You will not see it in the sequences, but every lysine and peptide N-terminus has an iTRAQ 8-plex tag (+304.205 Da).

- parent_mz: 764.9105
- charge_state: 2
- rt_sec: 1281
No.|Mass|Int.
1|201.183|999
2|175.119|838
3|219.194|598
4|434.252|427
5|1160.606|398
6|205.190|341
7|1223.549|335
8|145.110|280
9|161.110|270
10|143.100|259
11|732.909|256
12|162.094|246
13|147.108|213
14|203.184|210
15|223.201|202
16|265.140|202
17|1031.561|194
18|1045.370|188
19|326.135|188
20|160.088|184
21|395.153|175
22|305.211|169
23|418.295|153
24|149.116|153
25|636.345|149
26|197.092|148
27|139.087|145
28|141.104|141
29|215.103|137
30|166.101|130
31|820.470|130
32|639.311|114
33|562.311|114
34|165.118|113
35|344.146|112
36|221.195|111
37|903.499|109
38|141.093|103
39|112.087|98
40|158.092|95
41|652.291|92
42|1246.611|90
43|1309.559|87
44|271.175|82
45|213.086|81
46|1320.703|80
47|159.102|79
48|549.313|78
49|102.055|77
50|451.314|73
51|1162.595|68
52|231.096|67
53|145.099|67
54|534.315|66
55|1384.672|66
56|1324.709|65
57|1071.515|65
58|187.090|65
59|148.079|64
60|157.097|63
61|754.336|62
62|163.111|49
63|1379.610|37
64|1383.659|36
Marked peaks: y1 +R 175.119; y5 549.313; y6 +S 636.345; y8 +AI 820.470; b1 +E 434.252; b2 +Q 562.311; y1-NH3 158.092; y2-NH3 271.175; y9-CH4SO 903.499; y10-CH4SO 1031.561; a2 534.315; precursor-CH4SO++ 732.909; E immonium 102.055; R-NH3 immonium 112.087; whole tag 305.211
Interpretation: EQM(+15.99)AISGGFIR
Conf.: 99%
PTMs: oxidation on M3
Chemical formula: C59[13C]7H109N18[15N]O20S
Precursor error: +2.8 ppm
Share of listed intensity explained: 26%
Backbone bonds with an ion: 6 of 10
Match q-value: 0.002
Neutral mass: 1527.806 Da

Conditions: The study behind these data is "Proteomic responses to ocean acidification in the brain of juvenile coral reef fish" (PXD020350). The sample originates from Acanthochromis polyacanthus. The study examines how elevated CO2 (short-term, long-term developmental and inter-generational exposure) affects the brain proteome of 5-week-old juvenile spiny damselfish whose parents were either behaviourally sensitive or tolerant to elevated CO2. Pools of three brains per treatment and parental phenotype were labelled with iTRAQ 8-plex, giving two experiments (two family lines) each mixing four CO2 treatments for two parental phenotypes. Sample conditions: material: whole brain; time: juvenile, 5 weeks old; extract: protein, tryptic peptides, SCX fractionated; mixed channels: control and elevated CO2 (short-term, long-term, inter-generational) for sensitive and tolerant parental phenotypes. Digestion enzyme: trypsin. Run on Q Exactive HF.